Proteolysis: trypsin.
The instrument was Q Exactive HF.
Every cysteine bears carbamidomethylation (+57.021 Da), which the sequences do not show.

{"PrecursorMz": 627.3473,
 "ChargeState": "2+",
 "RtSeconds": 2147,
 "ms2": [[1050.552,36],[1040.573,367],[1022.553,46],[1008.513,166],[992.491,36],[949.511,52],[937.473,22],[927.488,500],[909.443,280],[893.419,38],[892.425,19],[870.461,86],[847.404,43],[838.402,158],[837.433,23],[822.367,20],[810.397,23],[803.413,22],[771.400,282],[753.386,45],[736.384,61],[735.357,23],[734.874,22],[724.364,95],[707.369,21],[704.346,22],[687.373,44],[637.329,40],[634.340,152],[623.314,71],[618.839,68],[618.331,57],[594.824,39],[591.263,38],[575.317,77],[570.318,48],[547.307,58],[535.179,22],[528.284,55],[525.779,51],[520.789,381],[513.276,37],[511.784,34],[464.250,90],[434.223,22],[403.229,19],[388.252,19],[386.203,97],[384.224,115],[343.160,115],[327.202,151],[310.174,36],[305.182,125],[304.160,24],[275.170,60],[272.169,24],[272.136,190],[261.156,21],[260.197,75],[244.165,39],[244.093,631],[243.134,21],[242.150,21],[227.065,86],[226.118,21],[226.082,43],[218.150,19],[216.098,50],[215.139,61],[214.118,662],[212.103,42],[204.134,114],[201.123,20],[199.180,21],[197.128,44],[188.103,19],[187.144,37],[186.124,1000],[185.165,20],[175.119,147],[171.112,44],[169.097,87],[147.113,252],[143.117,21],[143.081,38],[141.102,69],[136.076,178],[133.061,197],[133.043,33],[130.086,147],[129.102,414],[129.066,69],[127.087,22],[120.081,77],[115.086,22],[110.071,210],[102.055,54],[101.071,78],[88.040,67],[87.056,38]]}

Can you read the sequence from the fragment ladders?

The precursor m/z of 627.3473 at charge 2+ translates to a neutral mass of 1252.680 Da.

y series read C-terminus first; origin at water plus a proton (19.018):
y1 147.113: +128.095 = K
y2 204.134: +57.021 = G
y3 305.182: +101.048 = T
y4 434.223: +129.041 = E
y5 547.307: +113.084 = L/I
y6 634.340: +87.033 = S
y7 771.400: +137.060 = H
y8 870.461: +99.061 = V
y9 927.488: +57.027 = G
y10 1040.573: +113.085 = L/I
From: last y ion; to: whole peptide (MH+); difference: 213.11 = a gap (could be G + R, or N + V, in either order)

b ions, from the N-terminus, starting at a proton (1.007):
b2 214.118: +213.111 = a gap (could be G + R, or N + V, in either order)
b3 327.202: +113.084 = L/I
b4 384.224: +57.022 = G
b 949.511: +565.287 = an open gap
b 1050.552: +101.041 = T
Spacing between the final b ion and MH+ minus water: 185.12 = a gap (could be G + K, in either order)

Combined: [213.111 Da]LGVHSLETGK. These steps give only the mass of each gap. L = Leu or Ile.

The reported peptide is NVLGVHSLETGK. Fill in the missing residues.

213.111 = NV (calculated 213.111)
Whole peptide: calculated 1252.678 Da, measured 1252.680.

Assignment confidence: confident, 99%
Assignments: 87.056 a1, 102.055 E immonium, 110.071 H immonium, 129.102 y1-H2O, 130.086 y1-NH3, 143.117 internal LG-CO, 147.113 y1, 171.112 internal LG, 186.124 a2, 201.123 internal SL, 204.134 y2, 214.118 b2, 215.139 internal LE-CO, 243.134 internal LE, 305.182 y3, 310.174 b3-NH3, 327.202 b3, 384.224 b4, 386.203 y7(2+), 434.223 y4, 464.250 y9(2+), 511.784 y10-H2O(2+), 520.789 y10(2+), 525.779 b10(2+), 547.307 y5, 570.318 y11(2+), 618.839 precursor-NH3(2+), 634.340 y6, 753.386 y7-H2O, 771.400 y7, 870.461 y8, 927.488 y9, 949.511 b9, 1022.553 y10-H2O, 1040.573 y10, 1050.552 b10
Probably mixed in: DQVANSSFVER/2 at m/z 626.30, with 175.119 y1, 244.093 b2, 304.160 y2, 343.160 b3, 403.229 y3, 637.329 y5, 724.364 y6, 838.402 y7, 909.443 y8, 1008.513 y9